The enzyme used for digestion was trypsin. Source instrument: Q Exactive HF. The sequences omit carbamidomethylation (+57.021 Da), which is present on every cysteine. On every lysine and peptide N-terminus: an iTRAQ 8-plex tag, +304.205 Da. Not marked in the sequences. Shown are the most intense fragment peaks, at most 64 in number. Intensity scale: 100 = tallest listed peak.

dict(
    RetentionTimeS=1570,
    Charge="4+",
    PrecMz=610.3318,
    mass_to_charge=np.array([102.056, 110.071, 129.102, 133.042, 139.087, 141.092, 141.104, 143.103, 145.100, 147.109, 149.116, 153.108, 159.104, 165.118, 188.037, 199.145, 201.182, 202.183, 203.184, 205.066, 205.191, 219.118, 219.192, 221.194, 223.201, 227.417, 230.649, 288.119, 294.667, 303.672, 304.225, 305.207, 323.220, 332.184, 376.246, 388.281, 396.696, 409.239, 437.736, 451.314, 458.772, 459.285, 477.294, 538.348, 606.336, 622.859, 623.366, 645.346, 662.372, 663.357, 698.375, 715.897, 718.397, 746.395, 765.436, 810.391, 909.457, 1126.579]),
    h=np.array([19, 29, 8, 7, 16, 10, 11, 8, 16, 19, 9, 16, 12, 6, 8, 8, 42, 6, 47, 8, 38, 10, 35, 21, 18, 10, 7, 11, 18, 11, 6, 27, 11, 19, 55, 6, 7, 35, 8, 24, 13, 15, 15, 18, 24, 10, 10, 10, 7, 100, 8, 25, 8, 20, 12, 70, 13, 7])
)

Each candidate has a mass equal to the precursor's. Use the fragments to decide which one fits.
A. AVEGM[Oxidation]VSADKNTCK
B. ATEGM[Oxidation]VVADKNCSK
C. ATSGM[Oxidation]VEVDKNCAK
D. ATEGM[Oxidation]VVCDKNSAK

B, ATEGM[Oxidation]VVADKNCSK. Matched b and y ions: 2 for A, 12 for B, 3 for C and 9 for D.

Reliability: almost certain
Peak identities: 102.056 E immonium, 133.042 C(cam) immonium, 288.119 int(TEG), 376.246 b1+, 451.314 y1+, 459.285 b2-H2O+, 477.294 b2+, 538.348 y2+, 606.336 b3+, 622.859 y5++, 623.366 y5++ 13C, 645.346 b4-H2O+, 662.372 int(DKN), 663.357 b4+, 698.375 y3+, 715.897 y7++, 746.395 b5-CH4SO+, 765.436 y8++, 810.391 b5+, 909.457 b6+